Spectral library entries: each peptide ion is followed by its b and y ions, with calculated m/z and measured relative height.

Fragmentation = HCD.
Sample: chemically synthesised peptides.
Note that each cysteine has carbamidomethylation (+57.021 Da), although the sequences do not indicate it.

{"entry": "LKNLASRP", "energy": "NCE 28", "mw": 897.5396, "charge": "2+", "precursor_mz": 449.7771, "Mz": [657.368,393.235,242.186,430.241,543.325,116.071,356.229,392.245,359.204,469.313,272.172,540.350], "i": [100.0,32.0,26.0,25.0,17.0,8.0,7.0,7.0,6.0,5.0,2.0,2.0], "ann": ["y6","y7 2+","b2","y4","y5","y1","b3","b7 2+","y3","b4","y2","b5"]}

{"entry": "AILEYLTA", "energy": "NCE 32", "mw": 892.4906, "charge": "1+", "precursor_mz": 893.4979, "Mz": [427.255,298.213,185.128,590.318,191.103,703.403,304.187,804.450,467.250], "i": [100.0,82.0,71.0,64.0,24.0,10.0,6.0,6.0,4.0], "ann": ["b4","b3","b2","b5","y2","b6","y3","b7","y4"]}

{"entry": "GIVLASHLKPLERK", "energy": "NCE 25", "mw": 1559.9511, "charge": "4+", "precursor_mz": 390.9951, "Mz": [589.854,646.396,431.266,464.289,554.335,642.393,171.113,393.572,510.819,321.700,770.488,369.893,270.181,883.572,303.214,340.882,385.748,442.290,545.341], "i": [100.0,44.0,26.0,26.0,15.0,15.0,13.0,10.0,7.0,6.0,4.0,3.0,2.0,2.0,1.0,1.0,1.0,1.0,1.0], "ann": ["y10 2+","y11 2+","y11 3+","y12 3+","y9 2+","y5","b2","y10 3+","y8 2+","y5 2+","y6","y9 3+","b3","y7","y2","y8 3+","y6 2+","y7 2+","y4"]}

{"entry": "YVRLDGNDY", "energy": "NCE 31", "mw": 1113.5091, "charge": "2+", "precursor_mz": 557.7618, "Mz": [933.442,182.081,818.416,297.108,647.351,852.385,419.240,467.225,704.373,263.139,532.324,951.453,409.711,324.179,352.690], "i": [100.0,68.0,51.0,36.0,33.0,21.0,20.0,15.0,15.0,14.0,8.0,5.0,4.0,2.0,1.0], "ann": ["b8","y1","b7","y2","b5","y7","b3","b8 2+","b6","b2","b4","y8","b7 2+","b5 2+","b6 2+"]}

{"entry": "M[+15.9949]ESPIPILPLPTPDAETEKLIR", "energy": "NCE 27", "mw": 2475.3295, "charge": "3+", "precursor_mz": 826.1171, "Mz": [952.049,790.438,685.370,277.085,364.117,1369.732,574.254,586.320,1579.869,846.980,1171.632,897.475,784.391,1057.117,959.552,1272.679,175.119,741.912,461.170,1107.612,1074.579,401.287,1100.633,529.382,671.307,1482.816,1692.953], "i": [100.0,80.0,70.0,64.0,58.0,56.0,47.0,47.0,40.0,34.0,34.0,30.0,16.0,14.0,11.0,8.0,7.0,7.0,6.0,6.0,5.0,4.0,4.0,3.0,3.0,3.0,3.0], "ann": ["y17 2+","y14 2+","y12 2+","b2","b3","y12","b5","y10 2+","y14","y15 2+","y10","b8","b7","y19 2+","y8","y11","y1","y13 2+","b4","b10","y9","y3","y20 2+","y4","b6","y13","y15"]}

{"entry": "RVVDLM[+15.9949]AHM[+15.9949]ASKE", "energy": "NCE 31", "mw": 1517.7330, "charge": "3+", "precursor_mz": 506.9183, "Mz": [148.060,470.272,622.300,578.784,583.356,469.747,543.265,686.347,525.241,276.155,359.663,434.225,730.392,365.699,801.429,789.356,363.187,718.319,395.182,355.245,468.699,938.488,256.177,401.218], "i": [100.0,84.0,56.0,40.0,38.0,35.0,33.0,28.0,22.0,17.0,17.0,15.0,15.0,14.0,14.0,13.0,12.0,12.0,9.0,4.0,4.0,4.0,3.0,3.0], "ann": ["y1","b4","b11 2+","b10 2+","b5","b8 2+","b9 2+","b12 2+","y9 2+","y2","y6 2+","y4","b6","b6 2+","b7","y7","y3","y6","y7 2+","b3","y8 2+","b8","b2","b7 2+"]}

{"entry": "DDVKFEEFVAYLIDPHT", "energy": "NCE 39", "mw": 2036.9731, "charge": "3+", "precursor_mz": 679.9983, "Mz": [354.177,257.124,863.378,1010.447,469.204,582.288,605.293,695.372,330.130,734.336,231.061,348.190,458.225,858.436,432.193,929.473,1180.552,1109.515], "i": [100.0,43.0,13.0,10.0,8.0,8.0,8.0,8.0,6.0,6.0,5.0,5.0,3.0,3.0,2.0,2.0,2.0,1.0], "ann": ["y3","y2","b7","b8","y4","y5","b5","y6","b3","b6","b2","y6 2+","b4","y7","b7 2+","y8","b10","b9"]}

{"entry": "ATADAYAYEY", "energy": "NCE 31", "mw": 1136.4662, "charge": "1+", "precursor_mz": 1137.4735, "Mz": [359.156,430.193,593.257,173.092,664.294,474.187,244.129,827.357], "i": [100.0,85.5,84.1,42.0,37.7,23.2,13.0,11.6], "ann": ["b4","b5","b6","b2","b7","y3","b3","b8"]}

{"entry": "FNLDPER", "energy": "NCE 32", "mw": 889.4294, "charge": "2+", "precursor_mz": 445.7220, "Mz": [401.214,262.119,629.325,175.119,743.368,516.241,304.162], "i": [100.0,19.0,18.0,14.0,14.0,11.0,1.0], "ann": ["y3","b2","y5","y1","y6","y4","y2"]}

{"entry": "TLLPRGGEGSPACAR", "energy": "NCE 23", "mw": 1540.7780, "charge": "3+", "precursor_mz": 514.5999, "Mz": [664.330,607.788,215.139,287.642,574.277,720.872,328.223,968.516,477.224,484.762,881.484,331.158], "i": [100.0,72.0,30.0,16.0,14.0,6.0,5.0,5.0,2.0,2.0,2.0,1.0], "ann": ["y13 2+","y12 2+","b2","y5 2+","y5","y14 2+","b3","b10","y4","b10 2+","b9","y6 2+"]}

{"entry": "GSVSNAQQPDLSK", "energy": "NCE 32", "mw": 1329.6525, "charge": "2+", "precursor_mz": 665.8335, "Mz": [559.309,1087.538,886.463,234.145,815.426,1000.506,347.229,687.367,331.161,147.113,516.241,244.129,462.256,145.061,772.358,644.300,445.204,544.273,1186.606], "i": [100.0,33.0,28.0,24.0,20.0,19.0,14.0,13.0,9.0,8.0,6.0,5.0,5.0,4.0,3.0,2.0,1.0,1.0,1.0], "ann": ["y5","y10","y8","y2","y7","y9","y3","y6","b4","y1","b6","b3","y4","b2","b8","b7","b5","y10 2+","y11"]}

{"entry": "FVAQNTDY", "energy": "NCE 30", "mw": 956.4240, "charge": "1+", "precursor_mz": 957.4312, "Mz": [247.144,318.181,446.240,512.199,711.294,560.283], "i": [100.0,47.0,30.0,26.0,15.0,12.0], "ann": ["b2","b3","b4","y4","y6","b5"]}

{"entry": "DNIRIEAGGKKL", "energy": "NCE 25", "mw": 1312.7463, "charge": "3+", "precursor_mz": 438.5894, "Mz": [542.846,486.303,573.372,287.190,502.335,230.077,741.389,499.262,132.102,591.833,612.346,260.197,371.198,251.671,702.414,250.135,599.867,445.313,406.717,812.426,408.253,815.499,306.677,351.711,343.161,388.292,223.160], "i": [100.0,54.0,51.0,44.0,43.0,38.0,32.0,21.0,17.0,17.0,17.0,13.0,13.0,12.0,11.0,9.0,9.0,7.0,6.0,5.0,4.0,4.0,3.0,3.0,2.0,2.0,1.0], "ann": ["y10 2+","y9 2+","y6","y6 2+","y5","b2","b6","b4","y1","b11 2+","b5","y2","b6 2+","y5 2+","y7","b4 2+","y11 2+","y4","b7 2+","b7","y8 2+","y8","b5 2+","y7 2+","b3","y3","y4 2+"]}